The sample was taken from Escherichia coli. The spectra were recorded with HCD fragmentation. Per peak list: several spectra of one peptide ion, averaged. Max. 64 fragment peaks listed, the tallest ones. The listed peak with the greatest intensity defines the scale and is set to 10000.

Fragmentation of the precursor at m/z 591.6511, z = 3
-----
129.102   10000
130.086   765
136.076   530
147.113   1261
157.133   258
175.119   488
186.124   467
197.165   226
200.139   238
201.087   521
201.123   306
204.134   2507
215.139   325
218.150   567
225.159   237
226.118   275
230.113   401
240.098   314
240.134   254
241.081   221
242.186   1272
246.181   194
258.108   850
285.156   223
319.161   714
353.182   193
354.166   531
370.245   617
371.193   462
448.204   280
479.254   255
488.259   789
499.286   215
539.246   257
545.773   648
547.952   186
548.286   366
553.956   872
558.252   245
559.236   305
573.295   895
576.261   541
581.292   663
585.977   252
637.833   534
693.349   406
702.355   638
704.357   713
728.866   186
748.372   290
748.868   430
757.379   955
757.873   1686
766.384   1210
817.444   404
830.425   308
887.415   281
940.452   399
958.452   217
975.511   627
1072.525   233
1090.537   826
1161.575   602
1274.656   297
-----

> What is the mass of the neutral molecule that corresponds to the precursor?
Mass (neutral) 1771.931 Da, computed as (m/z − 1.00728) × 3.

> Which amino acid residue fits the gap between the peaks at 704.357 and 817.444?
gap=113.087; residue=leucine or isoleucine (L/I); residue mass=113.084

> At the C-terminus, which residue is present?
The residue is lysine (K).

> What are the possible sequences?
LKQELAN(+0.98)GTLKQEN(+0.98)GK
Reliability: 0.99

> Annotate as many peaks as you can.
147.113 = y1, 204.134 = y2, 319.161 = y3, 448.204 = y4, 576.261 = y5, 704.357 = y6, 817.444 = y7, 975.511 = y9, 488.259 = y9++, 1090.537 = y10, 545.773 = y10++, 1161.575 = y11, 581.292 = y11++, 1274.656 = y12, 637.833 = y12++, 702.355 = y13++, 766.384 = y14++, 830.425 = y15++, 553.956 = y15+++, 242.186 = b2, 370.245 = b3, 499.286 = b4, 129.102 = y1-H2O, 130.086 = y1-NH3, 186.124 = y2-H2O, 558.252 = y5-H2O, 559.236 = y5-NH3, 479.254 = y9-H2O++, 1072.525 = y10-H2O, 693.349 = y13-H2O++, 757.379 = y14-H2O++, 757.873 = y14-NH3++, 225.159 = b2-NH3, 585.977 = p-NH3+++, 215.139 = internal TL, 230.113 = internal QE-CO, 240.098 = internal QE-H2O, 258.108 = internal QE, 353.182 = internal QEL-H2O, 371.193 = internal QEL